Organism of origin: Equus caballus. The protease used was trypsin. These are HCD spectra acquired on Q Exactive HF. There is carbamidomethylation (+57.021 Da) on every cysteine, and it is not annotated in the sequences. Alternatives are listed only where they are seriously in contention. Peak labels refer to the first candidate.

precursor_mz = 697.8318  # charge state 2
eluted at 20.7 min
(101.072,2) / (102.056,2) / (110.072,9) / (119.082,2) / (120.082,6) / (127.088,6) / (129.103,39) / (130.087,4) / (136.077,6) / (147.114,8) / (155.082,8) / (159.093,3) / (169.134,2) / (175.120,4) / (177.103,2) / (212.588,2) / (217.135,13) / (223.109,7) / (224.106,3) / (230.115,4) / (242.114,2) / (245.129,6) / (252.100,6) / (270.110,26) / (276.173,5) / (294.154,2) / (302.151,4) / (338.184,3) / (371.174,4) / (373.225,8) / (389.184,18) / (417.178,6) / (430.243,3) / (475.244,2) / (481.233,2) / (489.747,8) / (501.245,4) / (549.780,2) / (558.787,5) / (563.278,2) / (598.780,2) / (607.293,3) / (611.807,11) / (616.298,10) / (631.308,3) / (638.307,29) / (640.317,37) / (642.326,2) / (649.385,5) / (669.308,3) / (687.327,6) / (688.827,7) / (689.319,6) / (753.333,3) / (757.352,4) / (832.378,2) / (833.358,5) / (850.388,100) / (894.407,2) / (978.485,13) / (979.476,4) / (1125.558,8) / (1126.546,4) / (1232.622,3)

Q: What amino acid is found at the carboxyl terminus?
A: Y, that is, tyrosine.

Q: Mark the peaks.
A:
ion	m/z
y2	338.184
y3	501.245
y4	638.307
y5	753.333
y6	850.388
y7	978.485
y7++	489.747
y8	1125.558
y8++	563.278
y9++	611.807
y10++	640.317
b3	270.110
b4	417.178
b6	642.326
b7	757.352
b8	894.407
b10++	607.293
y6-H2O	832.378
y6-NH3	833.358
y7-NH3++	481.233
y10-H2O++	631.308
b3-H2O	252.100
b10-NH3++	598.780
a3	242.114
a4	389.184
precursor-H2O++	688.827
precursor-NH3++	689.319
GP-CO internal	127.088
GP internal	155.082
PF-CO internal	217.135
PF internal	245.129
FK internal	276.173
GPF internal	302.151
PFK internal	373.225
GPFK internal	430.243
PDHYR internal	669.308
immonium H	110.072
immonium F	120.082
immonium Y	136.077

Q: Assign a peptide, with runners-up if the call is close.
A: DGPFKPDHYRY (confidence 99%)

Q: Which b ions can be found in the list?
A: b3, b4, b6, b7, b8 and b10.

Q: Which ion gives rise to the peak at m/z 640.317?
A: The ion observed at m/z 640.317 is y10++. It represents the last 10 residues (GPFKPDHYRY), charge 2+.

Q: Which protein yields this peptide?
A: adenosylhomocysteinase (LOC100069299, A0A3Q2HUY8), residues 394 to 404; it is shared, with other genes numbering 1.